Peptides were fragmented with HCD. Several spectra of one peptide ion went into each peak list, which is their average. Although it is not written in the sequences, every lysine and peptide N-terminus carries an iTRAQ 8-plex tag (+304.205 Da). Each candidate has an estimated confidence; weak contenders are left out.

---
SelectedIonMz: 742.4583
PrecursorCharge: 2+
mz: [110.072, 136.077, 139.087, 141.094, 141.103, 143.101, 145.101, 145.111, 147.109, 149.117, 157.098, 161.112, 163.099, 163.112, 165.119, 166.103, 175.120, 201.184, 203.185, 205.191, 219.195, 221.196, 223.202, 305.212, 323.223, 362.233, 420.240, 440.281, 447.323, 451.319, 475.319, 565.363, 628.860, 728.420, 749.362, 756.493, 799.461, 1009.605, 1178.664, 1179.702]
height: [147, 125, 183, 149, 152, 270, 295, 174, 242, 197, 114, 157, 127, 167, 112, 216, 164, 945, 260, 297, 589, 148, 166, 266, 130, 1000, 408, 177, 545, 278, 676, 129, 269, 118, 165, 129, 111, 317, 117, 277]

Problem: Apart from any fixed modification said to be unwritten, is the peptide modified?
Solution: No, there is none to report.

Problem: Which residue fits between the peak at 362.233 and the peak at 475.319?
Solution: Taking the difference yields 113.086, in agreement with leucine or isoleucine (L/I), residue mass 113.084.

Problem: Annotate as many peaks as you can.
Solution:
451.319,y1
565.363,y2
728.420,y3
799.461,y4
1009.605,y6
362.233,b1
475.319,b2
756.493,b5
447.323,a2
136.077,immonium Y
305.212,tag ion

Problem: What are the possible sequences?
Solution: GLPLAYNK
Estimated confidence: 0.99

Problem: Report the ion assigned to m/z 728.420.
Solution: m/z 728.420: y3, the last 3 residues (YNK), charge 1+.

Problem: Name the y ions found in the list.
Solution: y1, y2, y3, y4 and y6.